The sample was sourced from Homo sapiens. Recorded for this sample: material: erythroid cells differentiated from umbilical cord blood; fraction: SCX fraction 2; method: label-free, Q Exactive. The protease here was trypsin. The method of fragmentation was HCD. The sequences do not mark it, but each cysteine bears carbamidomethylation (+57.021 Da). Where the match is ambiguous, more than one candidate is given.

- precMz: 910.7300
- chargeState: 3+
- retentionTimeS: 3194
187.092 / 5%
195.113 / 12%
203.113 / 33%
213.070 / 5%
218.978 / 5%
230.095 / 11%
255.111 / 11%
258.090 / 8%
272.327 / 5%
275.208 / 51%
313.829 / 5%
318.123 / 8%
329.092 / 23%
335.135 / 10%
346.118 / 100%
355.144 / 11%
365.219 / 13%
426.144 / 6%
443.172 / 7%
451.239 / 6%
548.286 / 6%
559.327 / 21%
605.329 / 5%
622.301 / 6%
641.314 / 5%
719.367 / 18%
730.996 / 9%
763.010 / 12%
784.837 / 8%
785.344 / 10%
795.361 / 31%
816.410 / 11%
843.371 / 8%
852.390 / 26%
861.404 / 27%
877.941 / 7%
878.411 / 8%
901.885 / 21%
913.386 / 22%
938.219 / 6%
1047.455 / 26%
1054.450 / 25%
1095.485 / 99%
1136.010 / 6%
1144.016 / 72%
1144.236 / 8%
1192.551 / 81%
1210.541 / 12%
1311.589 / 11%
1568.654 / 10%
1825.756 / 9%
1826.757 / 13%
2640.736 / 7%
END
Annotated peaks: 275.208 y2, 605.329 y6, 852.390 y8, 1054.450 y10, 1210.541 y12, 1311.589 y13, 1568.654 y15, 784.837 y15²⁺, 1825.756 y17, 913.386 y17²⁺, 1095.485 y21²⁺, 1144.016 y22²⁺, 1192.551 y23²⁺, 795.361 y23³⁺, 346.118 b3, 443.172 b4, 329.092 b3-NH3, 426.144 b4-NH3, 318.123 a3, 195.113 int. PP, 230.095 int. CP-CO, 258.090 int. CP, 355.144 int. CPP, 365.219 int. PPGL, 559.327 int. PPPPGL, 622.301 int. PPGLPC, 785.344 y15²⁺ M+1, 1826.757 y17 M+1
Candidates, best first:
1. GQCPPPPGLPCPCTGVSDCSGGTDKK picked at isotope +1 90%
Modified residues: only the fixed ones
Intensity explained: 72%
Taxon: Homo sapiens